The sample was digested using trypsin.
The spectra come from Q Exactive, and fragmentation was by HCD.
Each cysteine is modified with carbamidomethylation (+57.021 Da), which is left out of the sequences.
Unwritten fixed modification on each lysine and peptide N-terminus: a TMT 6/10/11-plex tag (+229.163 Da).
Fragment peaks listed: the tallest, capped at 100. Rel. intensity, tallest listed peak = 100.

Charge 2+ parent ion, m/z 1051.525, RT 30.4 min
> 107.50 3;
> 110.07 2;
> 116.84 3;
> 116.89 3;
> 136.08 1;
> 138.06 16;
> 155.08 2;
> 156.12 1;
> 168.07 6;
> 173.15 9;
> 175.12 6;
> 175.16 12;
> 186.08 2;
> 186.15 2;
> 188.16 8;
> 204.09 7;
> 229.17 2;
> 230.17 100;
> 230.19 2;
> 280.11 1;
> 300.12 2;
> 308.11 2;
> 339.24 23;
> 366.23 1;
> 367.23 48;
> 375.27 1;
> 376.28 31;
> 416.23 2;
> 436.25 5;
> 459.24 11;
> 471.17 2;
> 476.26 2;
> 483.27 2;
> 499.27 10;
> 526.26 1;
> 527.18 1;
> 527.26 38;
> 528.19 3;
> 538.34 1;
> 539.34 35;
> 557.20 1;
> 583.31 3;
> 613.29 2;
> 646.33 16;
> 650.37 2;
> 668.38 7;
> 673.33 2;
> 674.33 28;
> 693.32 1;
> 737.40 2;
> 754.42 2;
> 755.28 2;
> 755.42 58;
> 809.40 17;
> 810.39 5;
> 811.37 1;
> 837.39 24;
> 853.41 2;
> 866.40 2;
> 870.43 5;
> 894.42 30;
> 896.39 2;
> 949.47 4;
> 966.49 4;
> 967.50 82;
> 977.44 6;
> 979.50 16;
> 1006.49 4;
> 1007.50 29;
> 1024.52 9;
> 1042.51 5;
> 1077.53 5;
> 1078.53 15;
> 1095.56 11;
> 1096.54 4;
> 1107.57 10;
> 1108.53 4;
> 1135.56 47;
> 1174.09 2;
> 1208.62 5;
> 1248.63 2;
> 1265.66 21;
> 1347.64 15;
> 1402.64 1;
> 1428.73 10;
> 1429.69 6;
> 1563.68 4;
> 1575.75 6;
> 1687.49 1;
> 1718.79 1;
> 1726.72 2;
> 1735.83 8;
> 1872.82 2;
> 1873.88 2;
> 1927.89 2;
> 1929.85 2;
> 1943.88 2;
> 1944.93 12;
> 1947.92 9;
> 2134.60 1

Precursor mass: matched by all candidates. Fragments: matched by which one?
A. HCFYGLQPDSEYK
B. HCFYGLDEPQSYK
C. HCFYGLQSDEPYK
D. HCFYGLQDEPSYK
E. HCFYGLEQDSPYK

Best fit: A
The matched b and y ions number 17 for A, 14 for B, 15 for C, 15 for D and 13 for E.

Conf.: 99%
What each peak is:
ion	m/z
imm(H)	110.07
imm(Y)	136.08
intact tag	230.17
internal CF-CO	280.11
internal PDS	300.12
internal CF	308.11
a1	339.24
b1	367.23
y1	376.28
internal CFY	471.17
a2	499.27
b2	527.26
internal CFYG	528.19
y2	539.34
a3	646.33
y3-H2O	650.37
y3	668.38
b3	674.33
y4-H2O	737.40
y4	755.42
a4	809.40
b4	837.39
b5	894.42
y6	967.50
a6	979.50
b6	1007.50
parent-H2O 2+	1042.51
y7-NH3	1078.53
y7	1095.56
a7	1107.57
b7	1135.56
y9-NH3	1248.63
y9	1265.66
b9	1347.64
y10	1428.73
y12-NH3	1718.79
y12	1735.83